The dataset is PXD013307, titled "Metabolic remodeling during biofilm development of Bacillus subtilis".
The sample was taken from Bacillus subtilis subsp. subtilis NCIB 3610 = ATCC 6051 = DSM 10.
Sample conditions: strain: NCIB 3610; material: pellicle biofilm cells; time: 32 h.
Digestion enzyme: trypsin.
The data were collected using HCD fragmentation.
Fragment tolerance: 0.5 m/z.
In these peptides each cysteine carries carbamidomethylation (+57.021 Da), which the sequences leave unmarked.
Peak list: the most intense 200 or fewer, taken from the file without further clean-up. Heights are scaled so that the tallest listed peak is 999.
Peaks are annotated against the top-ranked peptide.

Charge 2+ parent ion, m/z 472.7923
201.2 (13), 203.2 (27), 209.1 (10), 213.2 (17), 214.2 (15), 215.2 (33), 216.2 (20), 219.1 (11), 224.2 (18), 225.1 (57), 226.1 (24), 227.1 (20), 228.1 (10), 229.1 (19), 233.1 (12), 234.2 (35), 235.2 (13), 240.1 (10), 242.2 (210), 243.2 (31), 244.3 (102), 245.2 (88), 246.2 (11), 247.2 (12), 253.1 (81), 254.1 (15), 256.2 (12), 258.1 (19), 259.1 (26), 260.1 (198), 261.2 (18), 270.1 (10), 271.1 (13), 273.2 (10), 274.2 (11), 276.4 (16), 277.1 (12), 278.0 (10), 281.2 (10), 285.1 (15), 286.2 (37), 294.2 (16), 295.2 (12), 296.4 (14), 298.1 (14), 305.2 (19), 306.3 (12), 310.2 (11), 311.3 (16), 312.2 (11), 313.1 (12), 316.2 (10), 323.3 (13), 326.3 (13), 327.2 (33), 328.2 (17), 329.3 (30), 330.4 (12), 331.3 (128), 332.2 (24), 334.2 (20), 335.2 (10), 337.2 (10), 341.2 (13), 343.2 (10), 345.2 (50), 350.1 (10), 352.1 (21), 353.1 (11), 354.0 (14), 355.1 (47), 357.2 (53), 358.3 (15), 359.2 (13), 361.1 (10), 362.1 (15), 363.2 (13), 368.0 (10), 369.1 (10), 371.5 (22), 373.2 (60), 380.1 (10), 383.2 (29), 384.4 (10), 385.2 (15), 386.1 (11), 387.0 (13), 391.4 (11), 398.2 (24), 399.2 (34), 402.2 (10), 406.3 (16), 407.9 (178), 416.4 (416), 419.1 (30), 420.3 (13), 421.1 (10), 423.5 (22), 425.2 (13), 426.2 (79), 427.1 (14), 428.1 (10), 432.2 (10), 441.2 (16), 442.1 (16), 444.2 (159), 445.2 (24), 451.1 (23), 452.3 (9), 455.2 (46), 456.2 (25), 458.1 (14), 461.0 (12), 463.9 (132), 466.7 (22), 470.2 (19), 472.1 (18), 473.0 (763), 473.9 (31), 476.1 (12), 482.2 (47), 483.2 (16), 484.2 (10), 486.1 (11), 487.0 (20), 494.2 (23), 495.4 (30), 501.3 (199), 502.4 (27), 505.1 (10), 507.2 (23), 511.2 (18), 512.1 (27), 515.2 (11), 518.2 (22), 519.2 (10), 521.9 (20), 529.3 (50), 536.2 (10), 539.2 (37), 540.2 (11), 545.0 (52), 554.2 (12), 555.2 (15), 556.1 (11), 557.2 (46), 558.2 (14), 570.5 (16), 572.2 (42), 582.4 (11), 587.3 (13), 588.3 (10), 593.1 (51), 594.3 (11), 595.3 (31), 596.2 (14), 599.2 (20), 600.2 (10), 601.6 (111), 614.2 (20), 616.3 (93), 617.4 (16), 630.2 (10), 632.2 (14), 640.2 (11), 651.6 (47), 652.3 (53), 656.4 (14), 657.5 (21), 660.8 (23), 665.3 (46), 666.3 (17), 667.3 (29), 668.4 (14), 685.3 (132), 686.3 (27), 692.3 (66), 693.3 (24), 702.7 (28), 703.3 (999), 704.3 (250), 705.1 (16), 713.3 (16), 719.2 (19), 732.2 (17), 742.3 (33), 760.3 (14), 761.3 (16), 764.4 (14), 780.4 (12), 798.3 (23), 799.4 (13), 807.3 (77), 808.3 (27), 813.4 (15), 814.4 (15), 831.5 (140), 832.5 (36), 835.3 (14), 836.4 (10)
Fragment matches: b2-NH3 225.1, b2 242.2, y2 260.1, b3 329.3, y3 331.3, y8++ 416.4, b4-H2O 426.2, b4-H2O 13C 427.1, b4 444.2, b4 13C 445.2, parent-H2O++ 463.9, y5 501.3, y5 13C 502.4, y6 616.3, y6 13C 617.4, b7-H2O 667.3, b7-H2O 13C 668.4, b7 685.3, y7 703.3, y7 13C 704.3, y8 831.5, y8 13C 832.5
Suggested sequence: LKSDGLALK, secure, 99%
PTMs: none
Chemical formula: C42H77N11O13
Precursor error: -0.2 ppm
Matched intensity: 42%
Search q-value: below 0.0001
Source protein: Uncharacterized membrane protein YhaH (yhaH, O07516)
Residues: 51-59
Organism: Bacillus subtilis
Observed mass: 943.570 Da